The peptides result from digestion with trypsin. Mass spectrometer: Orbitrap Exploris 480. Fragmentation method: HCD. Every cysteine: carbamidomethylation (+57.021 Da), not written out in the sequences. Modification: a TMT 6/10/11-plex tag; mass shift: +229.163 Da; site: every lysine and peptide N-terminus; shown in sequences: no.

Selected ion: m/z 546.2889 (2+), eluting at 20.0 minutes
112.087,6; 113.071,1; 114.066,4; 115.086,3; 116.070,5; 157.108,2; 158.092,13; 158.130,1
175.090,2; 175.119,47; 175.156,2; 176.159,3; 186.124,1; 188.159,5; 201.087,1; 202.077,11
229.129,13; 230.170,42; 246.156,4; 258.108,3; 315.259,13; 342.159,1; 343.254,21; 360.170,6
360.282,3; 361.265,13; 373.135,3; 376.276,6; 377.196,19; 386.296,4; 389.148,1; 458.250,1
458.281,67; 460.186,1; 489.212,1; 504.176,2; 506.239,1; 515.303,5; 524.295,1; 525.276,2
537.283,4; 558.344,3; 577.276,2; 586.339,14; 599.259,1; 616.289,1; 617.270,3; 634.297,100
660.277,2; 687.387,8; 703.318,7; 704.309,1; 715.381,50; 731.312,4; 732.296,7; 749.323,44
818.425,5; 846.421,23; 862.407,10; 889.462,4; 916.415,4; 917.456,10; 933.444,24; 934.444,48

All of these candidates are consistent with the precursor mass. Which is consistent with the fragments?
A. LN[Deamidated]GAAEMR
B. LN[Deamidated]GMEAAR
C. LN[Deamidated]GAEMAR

Choice C (LN[Deamidated]GAEMAR). Matched b and y ions: 10 for A, 10 for B and 14 for C.

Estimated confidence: very high
Fragment ions: 112.087 -> imm R-NH3, 157.108 -> y1-H2O, 158.092 -> y1-NH3, 175.119 -> y1, 201.087 -> AE internal, 229.129 -> y2-NH3, 230.170 -> tag ion, 246.156 -> y2, 258.108 -> GAE internal, 315.259 -> a1, 343.254 -> b1, 360.170 -> y3-NH3, 373.135 -> N[Deamidated]GAE internal, 377.196 -> y3, 389.148 -> GAEM internal, 458.281 -> b2, 489.212 -> y4-NH3, 506.239 -> y4, 515.303 -> b3, 537.283 -> parent-H2O++, 558.344 -> a4, 577.276 -> y5, 586.339 -> b4, 616.289 -> y6-H2O, 617.270 -> y6-NH3, 634.297 -> y6, 687.387 -> a5, 715.381 -> b5, 731.312 -> y7-H2O, 732.296 -> y7-NH3, 749.323 -> y7, 818.425 -> a6, 846.421 -> b6, 889.462 -> a7, 917.456 -> b7